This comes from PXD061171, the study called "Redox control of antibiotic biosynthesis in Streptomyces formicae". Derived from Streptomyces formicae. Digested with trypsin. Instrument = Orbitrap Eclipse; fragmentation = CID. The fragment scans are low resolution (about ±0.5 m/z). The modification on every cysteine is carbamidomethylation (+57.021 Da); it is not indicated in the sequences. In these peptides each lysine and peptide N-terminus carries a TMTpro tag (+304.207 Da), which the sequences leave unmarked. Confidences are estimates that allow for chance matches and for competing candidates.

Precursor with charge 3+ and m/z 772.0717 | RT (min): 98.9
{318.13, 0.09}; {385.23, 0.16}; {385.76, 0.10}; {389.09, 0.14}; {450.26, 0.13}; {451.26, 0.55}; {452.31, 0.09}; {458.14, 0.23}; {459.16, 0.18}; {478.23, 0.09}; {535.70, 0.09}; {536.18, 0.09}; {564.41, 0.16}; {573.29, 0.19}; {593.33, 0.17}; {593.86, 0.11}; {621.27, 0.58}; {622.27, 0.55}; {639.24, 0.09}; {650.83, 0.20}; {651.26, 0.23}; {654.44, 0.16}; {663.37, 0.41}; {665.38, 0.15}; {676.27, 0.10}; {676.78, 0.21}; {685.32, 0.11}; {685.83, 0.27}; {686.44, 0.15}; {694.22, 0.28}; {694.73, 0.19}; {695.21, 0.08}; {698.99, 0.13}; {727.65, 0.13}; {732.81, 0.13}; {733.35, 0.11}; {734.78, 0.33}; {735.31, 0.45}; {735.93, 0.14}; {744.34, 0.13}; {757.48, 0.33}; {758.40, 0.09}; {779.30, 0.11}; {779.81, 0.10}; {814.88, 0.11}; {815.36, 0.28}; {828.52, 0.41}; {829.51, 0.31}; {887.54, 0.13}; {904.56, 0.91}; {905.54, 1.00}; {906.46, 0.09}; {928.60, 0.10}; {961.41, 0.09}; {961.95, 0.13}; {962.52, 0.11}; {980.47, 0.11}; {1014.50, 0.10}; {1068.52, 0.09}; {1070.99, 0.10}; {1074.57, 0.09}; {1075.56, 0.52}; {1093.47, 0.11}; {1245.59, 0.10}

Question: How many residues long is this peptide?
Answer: Residues: 18.

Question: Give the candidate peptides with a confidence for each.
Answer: VLHDWDDDSVAAILDAVR
P(correct): 99%
Competing matches: none

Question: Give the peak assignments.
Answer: y8 at 828.52; y7 at 757.48; b10-H2O++ at 734.78; b9++ at 694.22; b8++ at 650.83; y5 at 573.29; b7++ at 593.33; b4++ at 385.23; b3 at 654.44; y6 at 686.44; b10++ at 744.34; b11++ at 779.30; b12++ at 814.88; y10 at 1014.50; y7 isotope at 758.40

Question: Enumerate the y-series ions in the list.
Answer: y5, y6, y7, y8 and y10.

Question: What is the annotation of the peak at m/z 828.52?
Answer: m/z 828.52 is labelled y8, which refers to the last 8 residues (AAILDAVR), charge 1+.

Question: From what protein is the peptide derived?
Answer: O-methyltransferase (KY5_0301, A0A291Q0Q7), residues 243 to 260.

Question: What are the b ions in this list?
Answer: b3, b4, b7, b8, b9, b10, b11 and b12.